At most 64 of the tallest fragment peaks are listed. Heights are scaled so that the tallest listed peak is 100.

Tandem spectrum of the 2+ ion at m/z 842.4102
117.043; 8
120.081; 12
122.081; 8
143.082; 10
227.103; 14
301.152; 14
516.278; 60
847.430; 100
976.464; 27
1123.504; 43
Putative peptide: GGVSFLM(ox)EPFSPANSK
Confidence: 90%
Formula: C75H114N18O24S; Theoretical neutral mass: 1682.7974 Da; Backbone bonds with an ion: 5 of 15; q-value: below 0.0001
Matched peaks: 516.278: y5, 847.430: y8, 976.464: y9, 1123.504: y10, 301.152: b4, 227.103: internal-EP, 120.081: imm(F)

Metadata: Experimental condition: organism: Thalassiosira pseudonana; strain: CCMP1335; material: whole cells; treatment: zinc added (no cobalt); time: log phase; medium: EDTA-buffered trace metal seawater medium. The proteins were cleaved with trypsin. Instrument of acquisition: Q Exactive.